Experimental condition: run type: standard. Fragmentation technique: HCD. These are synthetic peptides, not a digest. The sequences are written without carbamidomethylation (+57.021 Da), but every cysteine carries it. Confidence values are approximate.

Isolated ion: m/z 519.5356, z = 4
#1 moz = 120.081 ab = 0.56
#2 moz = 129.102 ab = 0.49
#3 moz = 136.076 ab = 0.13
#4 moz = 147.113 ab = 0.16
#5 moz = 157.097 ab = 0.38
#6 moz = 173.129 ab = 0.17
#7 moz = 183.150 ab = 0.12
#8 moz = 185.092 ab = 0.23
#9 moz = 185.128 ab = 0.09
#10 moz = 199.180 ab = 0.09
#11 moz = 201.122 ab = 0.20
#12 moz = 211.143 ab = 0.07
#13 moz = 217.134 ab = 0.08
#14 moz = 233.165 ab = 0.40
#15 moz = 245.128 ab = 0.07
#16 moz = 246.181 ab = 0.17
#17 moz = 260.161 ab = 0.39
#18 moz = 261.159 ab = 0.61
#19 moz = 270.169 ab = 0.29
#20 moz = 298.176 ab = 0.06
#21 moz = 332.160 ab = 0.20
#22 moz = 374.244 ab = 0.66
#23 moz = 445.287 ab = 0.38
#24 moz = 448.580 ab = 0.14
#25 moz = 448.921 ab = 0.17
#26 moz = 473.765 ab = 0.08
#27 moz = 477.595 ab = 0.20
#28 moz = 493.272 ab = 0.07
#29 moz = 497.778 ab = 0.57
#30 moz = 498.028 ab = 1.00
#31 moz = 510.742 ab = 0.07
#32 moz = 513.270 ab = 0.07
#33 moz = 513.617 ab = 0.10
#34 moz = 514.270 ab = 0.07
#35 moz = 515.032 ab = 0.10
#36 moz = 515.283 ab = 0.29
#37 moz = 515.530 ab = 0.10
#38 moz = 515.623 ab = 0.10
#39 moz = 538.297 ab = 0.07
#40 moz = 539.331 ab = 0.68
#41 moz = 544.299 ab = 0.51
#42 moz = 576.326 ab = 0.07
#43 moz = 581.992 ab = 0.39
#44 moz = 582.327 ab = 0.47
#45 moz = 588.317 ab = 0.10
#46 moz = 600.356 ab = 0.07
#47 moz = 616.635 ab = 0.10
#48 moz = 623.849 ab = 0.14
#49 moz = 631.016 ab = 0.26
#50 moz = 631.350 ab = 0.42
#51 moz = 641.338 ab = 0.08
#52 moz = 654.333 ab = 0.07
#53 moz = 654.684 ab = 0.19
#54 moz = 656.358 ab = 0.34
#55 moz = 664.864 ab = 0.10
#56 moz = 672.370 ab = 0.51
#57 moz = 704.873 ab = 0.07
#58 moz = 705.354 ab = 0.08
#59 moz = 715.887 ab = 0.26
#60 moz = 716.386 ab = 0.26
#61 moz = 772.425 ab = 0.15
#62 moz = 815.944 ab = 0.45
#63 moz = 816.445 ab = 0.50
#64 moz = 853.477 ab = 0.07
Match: SPFLSLSPHQQWKPGLPR
Certainty: 90%
Mods: none
Formula: C97H147N27O24
Calculated monoisotopic mass: 2074.1112 Da
Mass error: +1.0 ppm
Matched intensity: 59%
Bonds covered: 9 of 17
Order not fixed by the main ion series: H9-K13, P14-R18
Fragment assignments:
* 120.081 = imm(F)
* 157.097 = a2
* 185.092 = b2
* 270.169 = y5(2+)
* 298.176 = internal-LSP
* 332.160 = b3
* 448.580 = y11(3+)
* 477.595 = y12(3+)
* 497.778 = y17(4+)
* 498.028 = y17(4+) M+1
* 514.270 = b5-H2O
* 515.032 = p-H2O(4+)
* 515.283 = y13(3+)
* 539.331 = y5
* 544.299 = y14(3+)
* 581.992 = y15(3+)
* 582.327 = y15(3+) M+1
* 623.849 = y10(2+)
* 631.016 = y16(3+)
* 631.350 = y16(3+) M+1
* 672.370 = y11(2+)
* 715.887 = y12(2+)
* 716.386 = y12(2+) M+1
* 772.425 = y13(2+)
* 815.944 = y14(2+)
* 816.445 = y14(2+) M+1